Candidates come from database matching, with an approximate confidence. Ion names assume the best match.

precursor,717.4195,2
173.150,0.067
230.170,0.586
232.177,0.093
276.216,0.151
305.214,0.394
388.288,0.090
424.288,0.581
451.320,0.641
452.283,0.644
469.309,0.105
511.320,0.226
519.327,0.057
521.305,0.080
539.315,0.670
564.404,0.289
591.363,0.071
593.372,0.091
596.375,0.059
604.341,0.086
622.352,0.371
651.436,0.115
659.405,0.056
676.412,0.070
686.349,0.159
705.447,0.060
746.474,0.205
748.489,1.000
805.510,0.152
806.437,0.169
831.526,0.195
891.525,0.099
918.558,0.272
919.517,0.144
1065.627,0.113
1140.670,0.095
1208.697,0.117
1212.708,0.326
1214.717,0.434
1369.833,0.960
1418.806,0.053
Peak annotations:
- 451.320: y1 +K(tmtpro)
- 564.404: y2 +L
- 651.436: y3 +S
- 748.489: y4 +P
- 452.283: b1 +(tmtpro)-F
- 539.315: b2 +S
- 686.349: b3 +M(ox)
- 831.526: y5-CH4SO
- 918.558: y6-CH4SO
- 521.305: b2-H2O
- 622.352: b3-CH4SO
- 806.437: b5-CH4SO
- 919.517: b6-CH4SO
- 424.288: a1
- 511.320: a2
- 305.214: cleaved tag
Peptide matches:
#1 (tmtpro)-FSM(ox)PSLK(tmtpro) - 0.99
Modified residues: a TMTpro tag on the N-terminus, oxidation on M3 and a TMTpro tag on K7
Molecular formula: C53[13C]14H110N10[15N]4O17S
Matched intensity: 59%
Backbone bonds with an ion: 6 of 6
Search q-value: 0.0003
Organism: Homo sapiens
Precursor neutral mass: 1432.824 Da
Residues whose order the peaks leave open: none

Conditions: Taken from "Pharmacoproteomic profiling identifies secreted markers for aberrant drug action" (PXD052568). The specimen is from Homo sapiens. The study profiled the effects of 46 drugs and 8 tool compounds with different levels of liver-injury concern on the secretome of HepaRG hepatocyte-like cells, using TMT-based proteomics. Intracellular thermal proteome profiling was used to link dysregulated mechanisms to extracellular markers. Secretome or cell samples prepared by SP3 with trypsin/LysC digestion, TMT or TMTpro labelling, and high-pH reversed-phase fractionation. Nano-LC C18 (50 cm) separation, data-dependent HCD on Q Exactive or Orbitrap Fusion Lumos. The sample: strain: HepaRG. The sample was digested using trypsin.